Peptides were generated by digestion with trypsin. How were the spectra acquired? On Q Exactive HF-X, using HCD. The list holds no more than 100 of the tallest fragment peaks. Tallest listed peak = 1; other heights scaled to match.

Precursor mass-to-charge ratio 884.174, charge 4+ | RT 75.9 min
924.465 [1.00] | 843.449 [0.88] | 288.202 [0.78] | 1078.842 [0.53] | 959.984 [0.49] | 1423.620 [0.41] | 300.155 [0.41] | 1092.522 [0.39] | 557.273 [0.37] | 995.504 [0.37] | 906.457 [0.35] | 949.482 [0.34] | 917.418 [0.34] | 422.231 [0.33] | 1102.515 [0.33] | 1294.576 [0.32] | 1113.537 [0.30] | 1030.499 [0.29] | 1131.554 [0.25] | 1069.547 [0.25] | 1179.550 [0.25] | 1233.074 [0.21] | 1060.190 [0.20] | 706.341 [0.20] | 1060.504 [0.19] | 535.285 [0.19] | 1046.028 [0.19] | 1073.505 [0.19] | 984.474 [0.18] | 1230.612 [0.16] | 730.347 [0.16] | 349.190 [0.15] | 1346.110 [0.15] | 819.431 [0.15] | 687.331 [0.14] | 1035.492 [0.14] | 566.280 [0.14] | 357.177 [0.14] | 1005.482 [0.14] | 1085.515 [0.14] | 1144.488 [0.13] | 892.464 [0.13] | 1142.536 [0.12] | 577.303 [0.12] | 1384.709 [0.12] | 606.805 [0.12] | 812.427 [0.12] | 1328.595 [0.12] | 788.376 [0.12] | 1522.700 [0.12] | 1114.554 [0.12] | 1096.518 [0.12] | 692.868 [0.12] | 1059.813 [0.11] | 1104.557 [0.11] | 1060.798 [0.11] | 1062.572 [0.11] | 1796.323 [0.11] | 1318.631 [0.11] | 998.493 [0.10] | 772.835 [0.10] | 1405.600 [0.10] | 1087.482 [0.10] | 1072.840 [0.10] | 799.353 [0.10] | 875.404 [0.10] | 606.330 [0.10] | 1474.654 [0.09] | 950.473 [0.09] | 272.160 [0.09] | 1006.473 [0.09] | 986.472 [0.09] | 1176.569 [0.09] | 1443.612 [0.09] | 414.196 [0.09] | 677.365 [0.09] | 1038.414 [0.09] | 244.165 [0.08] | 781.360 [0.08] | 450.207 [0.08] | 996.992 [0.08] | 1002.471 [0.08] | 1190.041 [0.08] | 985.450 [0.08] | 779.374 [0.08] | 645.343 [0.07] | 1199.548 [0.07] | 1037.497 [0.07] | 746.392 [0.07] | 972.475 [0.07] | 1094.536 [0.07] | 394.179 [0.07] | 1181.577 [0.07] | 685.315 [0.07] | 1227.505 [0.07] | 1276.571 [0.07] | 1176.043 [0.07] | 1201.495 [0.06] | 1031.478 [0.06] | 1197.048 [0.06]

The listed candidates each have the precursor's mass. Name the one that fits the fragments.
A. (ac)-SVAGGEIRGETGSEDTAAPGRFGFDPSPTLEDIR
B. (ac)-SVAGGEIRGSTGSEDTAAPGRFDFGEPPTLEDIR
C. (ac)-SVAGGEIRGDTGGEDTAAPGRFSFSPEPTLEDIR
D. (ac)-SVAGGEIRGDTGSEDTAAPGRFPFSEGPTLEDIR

C = (ac)-SVAGGEIRGDTGGEDTAAPGRFSFSPEPTLEDIR. Per candidate, the matched b and y ions number 13 for A, 16 for B, 25 for C and 14 for D.

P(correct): 0.99
Labelled peaks: 272.160 [a3+], 288.202 [y2+], 300.155 [b3+], 357.177 [b4+], 414.196 [b5+], 422.231 [y7++], 535.285 [y9++], 687.331 [y12-NH3++], 746.392 [y6+], 772.835 [b16++], 799.353 [b17-H2O++], 812.427 [b8+], 843.449 [y7+], 924.465 [y16++], 959.984 [y17++], 984.474 [b10+], 995.504 [y18++], 1037.497 [y19-NH3++], 1046.028 [y19++], 1069.547 [y9+], 1078.842 [y31+++], 1085.515 [b11+], 1094.536 [y20-H2O++], 1102.515 [y32+++], 1142.536 [b12+], 1199.548 [b13+], 1233.074 [b25++], 1328.595 [b14+], 1346.110 [b27++], 1443.612 [b15+]